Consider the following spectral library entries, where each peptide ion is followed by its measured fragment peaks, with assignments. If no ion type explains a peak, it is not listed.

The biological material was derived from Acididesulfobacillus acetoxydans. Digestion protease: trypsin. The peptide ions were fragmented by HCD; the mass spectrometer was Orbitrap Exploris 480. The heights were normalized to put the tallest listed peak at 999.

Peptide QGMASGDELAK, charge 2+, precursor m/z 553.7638
101.072 , 126 a1;
104.053 , 371 immonium M;
129.103 , 362 y1-H2O;
130.087 , 146 y1-NH3;
141.066 , 49 int(AS-H2O);
147.113 , 281 y1;
158.094 , 88 a2;
159.078 , 53 int(AS);
168.078 , 98 b2-H2O;
175.091 , 105 int(MA-CO);
186.088 , 195 b2;
203.085 , 84 int(MA);
218.151 , 215 y2;
300.103 , 459 b3-NH3;
317.129 , 129 b3;
331.234 , 110 y3;
371.137 , 57 b4-NH3;
389.133 , 56 int(SGDE);
544.758 , 999 precursor-H2O++;
575.310 , 59 y5;
629.236 , 62 b7-H2O;
632.329 , 400 y6;
701.355 , 51 y7-H2O;
719.358 , 692 y7;
758.286 , 155 b8-H2O;
790.396 , 505 y8;
871.362 , 125 b9-H2O;
921.440 , 149 y9;
942.404 , 96 b10-H2O;
978.464 , 185 y10
Estimated confidence: very high

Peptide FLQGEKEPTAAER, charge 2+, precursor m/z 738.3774
101.071 , 365 immonium Q;
120.081 , 270 immonium F;
175.120 , 286 y1;
186.088 , 77 int(QG);
227.103 , 129 int(EP);
233.166 , 559 a2;
242.152 , 68 int(LQ);
261.162 , 275 b2;
315.133 , 79 int(QGE);
375.204 , 67 y3;
389.220 , 145 b3;
446.240 , 112 b4;
544.278 , 58 y10++;
575.283 , 75 b5;
599.300 , 442 y11-H2O++;
599.795 , 784 y11-NH3++;
608.304 , 385 y11++;
608.807 , 433 y11++ isotope;
627.320 , 59 y6-NH3;
644.340 , 999 y6;
664.841 , 273 y12++;
665.342 , 322 y12++ isotope;
729.374 , 136 precursor-H2O++;
729.867 , 186 precursor-NH3++;
773.382 , 491 y7;
814.412 , 70 b7-H2O;
832.421 , 178 b7;
901.484 , 419 y8;
1030.523 , 136 b9;
1087.544 , 783 y10;
1215.597 , 279 y11
Estimated confidence: high

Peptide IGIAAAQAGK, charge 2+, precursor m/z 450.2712
129.103 , 999 y1-H2O;
130.087 , 53 y1-NH3;
143.118 , 111 a2;
147.114 , 46 y1;
171.114 , 147 b2;
186.125 , 134 y2-H2O;
204.136 , 137 y2;
214.119 , 110 int(AAA);
242.151 , 36 int(GIA);
271.143 , 38 int(AAQ);
275.172 , 95 y3;
284.199 , 89 b3;
313.190 , 35 int(GIAA);
386.206 , 41 y4-NH3;
403.233 , 70 y4;
474.270 , 175 y5;
545.307 , 324 y6;
616.344 , 721 y7;
729.428 , 132 y8;
786.451 , 549 y9
Estimated confidence: very high